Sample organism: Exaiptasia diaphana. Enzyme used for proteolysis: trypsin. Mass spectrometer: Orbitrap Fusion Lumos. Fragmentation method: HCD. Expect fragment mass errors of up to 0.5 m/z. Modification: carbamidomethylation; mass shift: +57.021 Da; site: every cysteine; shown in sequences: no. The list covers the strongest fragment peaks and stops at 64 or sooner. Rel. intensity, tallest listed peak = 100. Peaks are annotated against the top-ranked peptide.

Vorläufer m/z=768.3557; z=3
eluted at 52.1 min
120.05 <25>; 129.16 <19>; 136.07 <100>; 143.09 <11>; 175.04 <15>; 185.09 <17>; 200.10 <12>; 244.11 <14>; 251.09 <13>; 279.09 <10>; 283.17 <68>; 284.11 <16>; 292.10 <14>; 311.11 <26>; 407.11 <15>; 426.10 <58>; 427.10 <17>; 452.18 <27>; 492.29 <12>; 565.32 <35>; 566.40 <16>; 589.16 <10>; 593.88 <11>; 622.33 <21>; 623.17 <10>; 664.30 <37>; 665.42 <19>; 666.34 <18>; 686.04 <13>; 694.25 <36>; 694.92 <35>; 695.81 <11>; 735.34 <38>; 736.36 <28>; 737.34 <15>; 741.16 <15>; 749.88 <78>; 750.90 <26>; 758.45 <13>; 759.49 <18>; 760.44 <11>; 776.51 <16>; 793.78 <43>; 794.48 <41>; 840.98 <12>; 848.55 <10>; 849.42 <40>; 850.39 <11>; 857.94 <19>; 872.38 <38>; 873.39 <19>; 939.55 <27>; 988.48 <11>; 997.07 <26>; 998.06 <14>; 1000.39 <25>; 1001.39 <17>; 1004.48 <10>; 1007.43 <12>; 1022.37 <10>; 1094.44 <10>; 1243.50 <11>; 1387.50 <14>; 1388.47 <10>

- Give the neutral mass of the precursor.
  A neutral mass of 2302.045 Da follows from (m/z − 1.00728) × 3.

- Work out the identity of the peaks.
  175.04 (y(1)) | 452.18 (y(3)) | 565.32 (y(4)) | 664.30 (y(5)) | 735.34 (y(6)) | 872.38 (y(7)) | 1000.39 (y(8)) | 593.88 (y(10)(2+)) | 1243.50 (y(11)) | 622.33 (y(11)(2+)) | 1387.50 (y(13)) | 694.25 (y(13)(2+)) | 758.45 (y(14)(2+)) | 793.78 (y(15)(2+)) | 857.94 (y(16)(2+)) | 939.55 (y(17)(2+)) | 997.07 (y(18)(2+)) | 311.11 (b(2)) | 426.10 (b(3)) | 589.16 (b(4)) | 283.17 (a(2) or y(4)(2+)) | 120.05 (imm(F)) | 136.07 (imm(Y)) | 427.10 (b(3) 13C) | 566.40 (y(4) 13C) | 665.42 (y(5) 13C) | 873.39 (y(7) 13C) | 1001.39 (y(8) 13C) | 1388.47 (y(13) 13C)

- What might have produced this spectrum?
  YFDYQAQGSGGEQHAVINYR (prob. 0.99)